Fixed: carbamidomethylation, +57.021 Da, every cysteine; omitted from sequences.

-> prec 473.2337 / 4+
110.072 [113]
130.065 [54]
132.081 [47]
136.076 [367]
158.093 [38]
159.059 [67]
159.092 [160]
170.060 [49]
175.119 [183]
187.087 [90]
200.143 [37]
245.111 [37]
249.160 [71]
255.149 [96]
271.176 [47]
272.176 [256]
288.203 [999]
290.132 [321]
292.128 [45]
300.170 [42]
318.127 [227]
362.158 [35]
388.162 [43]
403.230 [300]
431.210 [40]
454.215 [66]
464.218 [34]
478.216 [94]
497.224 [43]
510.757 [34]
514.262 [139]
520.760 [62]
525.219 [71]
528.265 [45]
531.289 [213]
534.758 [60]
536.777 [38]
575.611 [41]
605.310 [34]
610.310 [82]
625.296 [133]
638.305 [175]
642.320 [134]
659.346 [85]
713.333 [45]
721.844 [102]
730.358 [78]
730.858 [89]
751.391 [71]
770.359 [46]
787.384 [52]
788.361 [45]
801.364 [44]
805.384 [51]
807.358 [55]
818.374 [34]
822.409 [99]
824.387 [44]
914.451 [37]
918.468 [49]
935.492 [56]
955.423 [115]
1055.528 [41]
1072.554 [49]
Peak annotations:
  175.119 y1+
  288.203 y2+
  403.230 y3+
  531.289 y4+
  659.346 y5+
  822.409 y6+
  935.492 y7+
  1072.554 y8+
  536.777 y8++
  605.310 y9++
  730.358 y11++
  318.127 b2+
  431.210 b3+
  955.423 b7+
  478.216 b7++
  534.758 b8++
  158.093 y1-NH3+
  271.176 y2-NH3+
  514.262 y4-NH3+
  642.320 y5-NH3+
  805.384 y6-NH3+
  918.468 y7-NH3+
  1055.528 y8-NH3+
  528.265 y8-NH3++
  721.844 y11-NH3++
  290.132 a2+
  272.176 int. WI-CO
  292.128 int. YQ
  300.170 int. WI
  362.158 int. SHH
  388.162 int. YSH
  525.219 int. YSHH
  110.072 immonium H
  136.076 immonium Y
  159.092 immonium W
  730.858 y11++ isotope
What it could be:
  MWIYSHHIYQQDLR, probability 99%
Modifications: none | Precursor mass error: +0.8 ppm | Matched intensity: 74% | Bond coverage: 11 of 13 | Protein: RWD domain-containing protein 2A (RWDD2A, Q9UIY3) | Location: 158-171 | Taxon: Homo sapiens | Order not fixed by the main ion series: M1-W2, Y4-S5

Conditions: Material from Homo sapiens was analysed. Digestion was done with trypsin. MS2 fragmentation method: HCD.